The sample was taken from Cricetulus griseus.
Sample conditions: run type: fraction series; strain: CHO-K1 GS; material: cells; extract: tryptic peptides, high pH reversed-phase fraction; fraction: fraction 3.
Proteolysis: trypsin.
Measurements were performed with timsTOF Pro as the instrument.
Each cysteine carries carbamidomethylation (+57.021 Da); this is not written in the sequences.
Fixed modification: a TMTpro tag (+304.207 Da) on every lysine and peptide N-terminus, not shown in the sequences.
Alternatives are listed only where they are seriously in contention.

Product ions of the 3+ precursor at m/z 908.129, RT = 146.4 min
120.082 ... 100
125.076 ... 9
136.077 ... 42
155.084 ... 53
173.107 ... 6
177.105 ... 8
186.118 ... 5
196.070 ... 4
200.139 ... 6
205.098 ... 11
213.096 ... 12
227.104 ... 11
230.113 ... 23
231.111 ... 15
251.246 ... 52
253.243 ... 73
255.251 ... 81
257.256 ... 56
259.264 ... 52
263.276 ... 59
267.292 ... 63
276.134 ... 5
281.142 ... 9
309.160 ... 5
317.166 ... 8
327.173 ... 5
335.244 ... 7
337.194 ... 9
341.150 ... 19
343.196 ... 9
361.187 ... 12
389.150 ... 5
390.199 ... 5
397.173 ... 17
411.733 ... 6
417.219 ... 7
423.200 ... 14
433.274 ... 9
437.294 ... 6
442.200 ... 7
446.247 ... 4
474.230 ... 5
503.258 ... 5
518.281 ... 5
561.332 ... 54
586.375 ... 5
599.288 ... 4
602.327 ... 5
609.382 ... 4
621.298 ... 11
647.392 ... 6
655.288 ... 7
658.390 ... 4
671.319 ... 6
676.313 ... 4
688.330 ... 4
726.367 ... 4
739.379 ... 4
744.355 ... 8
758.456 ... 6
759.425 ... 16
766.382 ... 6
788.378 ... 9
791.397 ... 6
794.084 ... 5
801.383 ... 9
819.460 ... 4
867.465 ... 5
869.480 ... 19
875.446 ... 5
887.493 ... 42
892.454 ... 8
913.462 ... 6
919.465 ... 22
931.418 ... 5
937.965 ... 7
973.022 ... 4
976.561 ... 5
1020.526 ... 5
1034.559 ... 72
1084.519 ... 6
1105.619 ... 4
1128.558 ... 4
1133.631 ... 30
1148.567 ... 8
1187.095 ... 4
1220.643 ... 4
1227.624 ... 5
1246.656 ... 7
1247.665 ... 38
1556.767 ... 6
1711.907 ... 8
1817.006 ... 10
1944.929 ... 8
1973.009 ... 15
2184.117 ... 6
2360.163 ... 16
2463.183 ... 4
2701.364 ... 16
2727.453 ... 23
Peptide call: QQPTQFVNPETPGYVGFANLPN 99%
Modified residues: only the fixed ones | Molecular formula: C118[13C]7H185N29[15N]2O37 | Calculated mass: 2721.3723 Da | Backbone bonds with an ion: 11 of 21 | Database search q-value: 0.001 | Protein match: Septin (Septin2, A0A8C2LWT2) | Protein positions: 4-25 | Measured neutral mass: 2721.365 Da | Specificity: one end was not made by the enzyme
Peaks accounted for: 120.08 -> F immonium, 1034.56 -> b6, 561.33 -> b2, 136.08 -> Y immonium, 887.49 -> b5, 1247.67 -> b8, 1133.63 -> b7, 230.11 -> y2, 869.48 -> b5-H2O, 759.43 -> b4, 1973.01 -> b15-H2O, 361.19 -> internal FVN, 343.20 -> y3, 433.27 -> b1, 1148.57 -> y11, 276.13 -> internal GFA, 658.39 -> b3